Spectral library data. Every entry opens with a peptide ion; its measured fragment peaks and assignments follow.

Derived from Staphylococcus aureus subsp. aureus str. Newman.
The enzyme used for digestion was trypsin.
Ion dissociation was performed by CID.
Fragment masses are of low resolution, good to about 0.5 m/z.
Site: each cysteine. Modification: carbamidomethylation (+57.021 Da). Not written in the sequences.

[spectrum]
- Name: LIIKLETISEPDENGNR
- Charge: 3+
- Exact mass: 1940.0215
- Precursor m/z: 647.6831
# m/z (Th), norm. int., Annotation
1140.8, 28, b10
1017.4, 14, y9
1011.8, 10, b9
924.6, 25, b8
858.1, 20, y15++
850.5, 6, 
849.3, 10, 
815.2, 14, 
811.5, 11, b7
801.4, 100, y7
741.5, 6, b13++
739.4, 8, 
737.5, 10, y13++
736.6, 7, 
710.5, 9, b6
704.5, 11, y6
638.5, 28, 
636.5, 8, 
635.7, 19, 
631.3, 7, 
630.3, 20, 
629.6, 14, 
616.1, 10, y11++
613.4, 7, 
612.6, 6, 
589.3, 9, y5
571.1, 15, b10++
561.8, 28, 
556.5, 7, 
555.1, 9, 
553.1, 9, 
544.4, 8, 
509.1, 14, y9++
506.4, 8, b9++
500.4, 9, y9-H2O++
497.4, 7, b9-H2O++
460.2, 7, y4
405.2, 14, 
401.3, 75, y7++
392.4, 10, 
Probability: 99%

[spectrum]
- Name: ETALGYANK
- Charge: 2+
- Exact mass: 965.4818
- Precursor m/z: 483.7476
# m/z (Th), norm. int., Annotation
736.5, 8, y7
730.5, 6, 
729.6, 20, 
688.3, 8, b7-H2O
665.4, 13, y6
635.5, 5, 
632.6, 10, 
623.2, 5, 
617.3, 33, b6-H2O
605.1, 5, 
589.4, 8, 
553.4, 6, y5 M+1
552.3, 100, y5
535.3, 6, y5-NH3
495.3, 14, y4
477.2, 8, y4-H2O
475.3, 20, 
474.6, 83, p-H2O++
472.3, 5, b5
471.6, 20, 
469.3, 5, 
468.5, 10, 
467.4, 7, 
466.3, 24, 
465.6, 22, 
461.9, 10, 
456.2, 7, 
454.1, 21, 
452.4, 9, 
449.0, 6, 
448.0, 13, 
438.4, 6, 
424.9, 10, 
419.4, 6, y8++
397.2, 33, b4-H2O
369.1, 31, y7++
332.2, 29, y3
315.3, 5, y3-NH3
261.2, 6, y2
237.1, 5, 
Probability: 99%